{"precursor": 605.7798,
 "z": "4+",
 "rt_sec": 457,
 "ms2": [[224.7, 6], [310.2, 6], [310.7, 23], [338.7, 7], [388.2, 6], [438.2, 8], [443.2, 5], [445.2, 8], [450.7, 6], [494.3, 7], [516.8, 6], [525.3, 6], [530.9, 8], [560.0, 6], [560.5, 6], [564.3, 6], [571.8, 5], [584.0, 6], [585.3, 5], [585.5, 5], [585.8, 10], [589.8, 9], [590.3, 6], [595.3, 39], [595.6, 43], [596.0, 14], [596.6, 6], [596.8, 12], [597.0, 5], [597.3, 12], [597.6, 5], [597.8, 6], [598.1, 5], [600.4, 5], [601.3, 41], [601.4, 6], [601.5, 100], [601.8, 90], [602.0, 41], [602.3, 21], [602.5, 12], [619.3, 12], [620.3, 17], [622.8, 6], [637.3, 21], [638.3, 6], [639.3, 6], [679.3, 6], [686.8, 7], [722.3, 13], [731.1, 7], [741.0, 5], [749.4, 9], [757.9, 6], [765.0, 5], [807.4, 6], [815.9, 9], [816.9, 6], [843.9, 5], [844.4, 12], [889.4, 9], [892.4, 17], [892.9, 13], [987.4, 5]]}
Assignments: 987.4 y8; 686.8 y11 2+ +QQE; 722.3 y12 2+ +A; 757.9 y13 2+ +A; 815.9 y14 2+ +D; 844.4 y15 2+ +G; 892.4 y16 2+ +P; 595.6 y16 3+; 637.3 b6; 619.3 b6-H2O; 620.3 b6-NH3; 889.4 b9-NH3; 601.5 p-H2O 4+; 638.3 b6 iso1
Assignment: QAKHGDPGDAAQQEAKHREAEM[+15.9949]
P(correct): 98%
Modified residues: oxidation on M22
Calculated monoisotopic mass: 2419.0935 Da
Explained intensity: 33%
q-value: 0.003
Precursor neutral mass: 2419.090 Da
Order taken from the database: Q1-D6, Q12-E14, A15-M22

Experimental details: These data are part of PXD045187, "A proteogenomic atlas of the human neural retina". The origin of the sample is Homo sapiens. Experimental condition: material: neural retina; clinical group: healthy (no visual impairment). The proteins underwent chymotrypsin digestion. The measurements were made on timsTOF Pro 2. Fragment tolerance: 0.5 m/z.